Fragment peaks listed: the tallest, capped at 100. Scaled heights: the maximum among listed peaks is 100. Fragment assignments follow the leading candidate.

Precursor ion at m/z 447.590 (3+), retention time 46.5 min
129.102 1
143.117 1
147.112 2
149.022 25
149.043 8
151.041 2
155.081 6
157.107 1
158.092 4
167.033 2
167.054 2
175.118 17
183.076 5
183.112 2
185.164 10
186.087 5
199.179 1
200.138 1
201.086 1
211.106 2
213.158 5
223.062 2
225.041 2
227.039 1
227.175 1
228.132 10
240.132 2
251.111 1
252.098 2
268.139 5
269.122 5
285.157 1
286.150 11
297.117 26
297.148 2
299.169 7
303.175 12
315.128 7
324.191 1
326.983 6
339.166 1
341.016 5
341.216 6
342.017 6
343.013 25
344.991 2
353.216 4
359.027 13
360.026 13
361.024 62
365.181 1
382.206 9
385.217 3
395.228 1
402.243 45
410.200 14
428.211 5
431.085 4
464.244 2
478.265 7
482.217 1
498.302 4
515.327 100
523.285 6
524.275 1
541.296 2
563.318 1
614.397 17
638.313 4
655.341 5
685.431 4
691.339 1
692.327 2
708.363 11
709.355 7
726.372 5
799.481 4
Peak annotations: 175.12 = y1, 303.18 = y2, 402.24 = y3, 515.33 = y4, 614.40 = y5, 685.43 = y6, 799.48 = y7, 201.09 = b2, 315.13 = b3, 428.21 = b4, 541.30 = b5, 655.34 = b6, 726.37 = b7, 157.11 = y1-H2O, 158.09 = y1-NH3, 286.15 = y2-NH3, 385.22 = y3-NH3, 498.30 = y4-NH3, 183.08 = b2-H2O, 297.12 = b3-H2O, 410.20 = b4-H2O, 523.29 = b5-H2O, 638.31 = b6-NH3, 708.36 = b7-H2O, 185.16 = int VI-CO, 186.09 = int AN, 199.18 = int LL-CO, 200.14 = int NL-CO, 213.16 = int VI, 227.18 = int LL, 228.13 = int NL, 299.17 = int ANL, 341.22 = int NLL
Sequence: EANLLNAVIVQR with an M+1 precursor
How sure: 0.90
Modifications: none
Elemental formula: C58H102N18O18
Theoretical neutral mass: 1338.7619 Da
Matched intensity: 59%
Bonds covered: 10 of 11
Order not fixed by the main ion series: E1-A2

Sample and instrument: Species: Homo sapiens. The digestion used trypsin. Fragmented by HCD.